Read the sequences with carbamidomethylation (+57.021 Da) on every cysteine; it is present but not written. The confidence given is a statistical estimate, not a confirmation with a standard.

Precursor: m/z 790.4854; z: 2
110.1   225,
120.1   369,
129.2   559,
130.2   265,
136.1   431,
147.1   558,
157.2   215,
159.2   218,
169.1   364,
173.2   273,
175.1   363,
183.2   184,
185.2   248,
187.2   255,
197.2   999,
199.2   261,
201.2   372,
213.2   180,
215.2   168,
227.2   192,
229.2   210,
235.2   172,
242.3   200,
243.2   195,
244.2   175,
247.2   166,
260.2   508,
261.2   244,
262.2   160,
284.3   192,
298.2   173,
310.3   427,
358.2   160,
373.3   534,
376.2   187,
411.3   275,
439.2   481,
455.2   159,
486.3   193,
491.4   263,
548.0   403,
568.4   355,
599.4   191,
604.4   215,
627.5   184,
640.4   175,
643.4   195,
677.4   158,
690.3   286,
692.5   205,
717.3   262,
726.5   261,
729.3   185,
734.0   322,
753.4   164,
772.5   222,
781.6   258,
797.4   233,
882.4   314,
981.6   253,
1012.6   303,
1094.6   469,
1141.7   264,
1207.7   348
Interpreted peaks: 147.1: y1 +K, 260.2: y2 +L, 373.3: y3 +L, 486.3: y4 +I, 599.4: y5 +L, 1012.6: y9, 1141.7: y10 +E, 692.5: y12^2+ +LE, 197.2: b2 +(+26)-LG, 310.3: b3 +L, 439.2: b4 +E, 568.4: b5 +E, 753.4: b7 +GK, 882.4: b8 +E, 981.6: b9 +V, 491.4: b9^2+, 1094.6: b10 +L, 548.0: b10^2+, 1207.7: b11 +I, 604.4: b11^2+, 129.2: y1-H2O, 242.3: y2-H2O, 169.1: a2, 411.3: a4, 781.6: precursor-H2O^2+
Best match: (+26)-LGLEEGKEVLILLK (confidence 0.80)
Precursor neutral mass: 1578.956 Da

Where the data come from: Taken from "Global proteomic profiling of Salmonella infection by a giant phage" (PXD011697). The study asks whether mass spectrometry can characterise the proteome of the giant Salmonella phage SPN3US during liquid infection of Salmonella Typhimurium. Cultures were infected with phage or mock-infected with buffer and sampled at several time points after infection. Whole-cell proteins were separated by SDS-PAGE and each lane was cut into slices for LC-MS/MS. Proteins were proteolysed with trypsin. For these measurements the instrument was Orbitrap Fusion Lumos. MS2 resolution: low (0.5 m/z tolerance).